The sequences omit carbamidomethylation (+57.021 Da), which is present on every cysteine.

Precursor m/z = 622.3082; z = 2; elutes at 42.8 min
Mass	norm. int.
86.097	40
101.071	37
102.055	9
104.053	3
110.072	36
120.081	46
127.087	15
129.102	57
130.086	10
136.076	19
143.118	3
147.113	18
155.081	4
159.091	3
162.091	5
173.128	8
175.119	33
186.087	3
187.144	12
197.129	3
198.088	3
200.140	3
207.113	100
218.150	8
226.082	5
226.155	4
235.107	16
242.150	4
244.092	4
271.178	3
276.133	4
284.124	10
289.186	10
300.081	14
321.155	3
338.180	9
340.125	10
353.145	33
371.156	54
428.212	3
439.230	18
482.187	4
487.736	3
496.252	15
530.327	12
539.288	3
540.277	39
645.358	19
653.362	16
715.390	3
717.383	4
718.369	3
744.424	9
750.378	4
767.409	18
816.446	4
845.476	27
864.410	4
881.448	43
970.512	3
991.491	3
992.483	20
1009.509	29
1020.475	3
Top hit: SFQNNLTTYR 99%
Modifications: none; Bonds covered: 8 of 9; Source protein: ATP-dependent 6-phosphofructokinase (DPMN_022614, A0A9D4NMT4); Position in protein: 393-402; Taxon: Dreissena polymorpha; Observed mass: 1242.602 Da
Fragment annotation:
a2 207.113
imm(F) 120.081
y7 881.448
imm(L/I) 86.097
y4 540.277
imm(Q) 101.071
y1 175.119
y8 1009.509
y8-17 992.483
imm(Y) 136.076
y3 439.230
y6 767.409
y5 653.362
b2 235.107
y8-18(2+) 496.252
y2 338.180
y7-17 864.410
int. FQ 276.133
y6-17 750.378
y8-18 991.491
y2-17 321.155

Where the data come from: Source species: Dreissena polymorpha. The protease here was trypsin. These spectra were measured on Q Exactive.